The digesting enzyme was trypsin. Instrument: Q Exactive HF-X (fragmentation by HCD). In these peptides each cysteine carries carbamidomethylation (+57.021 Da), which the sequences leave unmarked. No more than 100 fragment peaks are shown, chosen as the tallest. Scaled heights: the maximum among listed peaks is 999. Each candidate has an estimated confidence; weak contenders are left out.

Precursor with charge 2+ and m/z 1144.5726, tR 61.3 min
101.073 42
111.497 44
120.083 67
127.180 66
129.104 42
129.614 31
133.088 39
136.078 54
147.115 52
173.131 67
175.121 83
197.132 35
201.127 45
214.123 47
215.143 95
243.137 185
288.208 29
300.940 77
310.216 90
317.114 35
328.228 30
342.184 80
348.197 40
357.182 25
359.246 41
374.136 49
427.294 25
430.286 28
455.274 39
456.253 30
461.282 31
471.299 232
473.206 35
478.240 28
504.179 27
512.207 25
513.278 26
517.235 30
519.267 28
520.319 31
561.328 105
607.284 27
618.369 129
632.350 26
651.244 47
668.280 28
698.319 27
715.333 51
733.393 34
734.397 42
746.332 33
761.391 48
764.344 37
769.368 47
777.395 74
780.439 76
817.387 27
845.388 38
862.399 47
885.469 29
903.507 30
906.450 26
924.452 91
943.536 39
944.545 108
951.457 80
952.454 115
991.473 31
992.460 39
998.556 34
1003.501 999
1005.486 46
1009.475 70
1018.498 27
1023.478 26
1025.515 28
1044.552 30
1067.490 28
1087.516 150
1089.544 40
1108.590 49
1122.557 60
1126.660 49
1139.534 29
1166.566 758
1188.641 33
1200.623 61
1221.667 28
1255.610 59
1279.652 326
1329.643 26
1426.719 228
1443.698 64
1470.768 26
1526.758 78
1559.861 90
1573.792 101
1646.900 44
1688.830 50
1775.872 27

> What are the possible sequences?
#1 LEVNGSDFFIYPETDMAAIR (confidence 90%)

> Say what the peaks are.
imm(F): 120.083
imm(Y): 136.078
y1+: 175.121
internal-VN: 214.123
a2+: 215.143
b2+: 243.137
y2+: 288.208
y3+: 359.246
internal-NGSD: 374.136
y4+: 430.286
b4+: 456.253
b5+: 513.278
y5+: 561.328
b7+: 715.333
y7+: 777.395
b8-NH3+: 845.388
b8+: 862.399
y8+: 906.450
b9-H2O+: 991.473
b9-NH3+: 992.460
y9+: 1003.501
b9+: 1009.475
b10+: 1122.557
y10+: 1166.566
y11+: 1279.652
y12+: 1426.719
y13+: 1573.792
y14+: 1688.830
y15+: 1775.872

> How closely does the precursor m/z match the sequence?
+20.8 ppm, based on a calculated m/z of 1144.5488.

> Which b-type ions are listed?
b2, b4, b5, b7, b8, b9 and b10.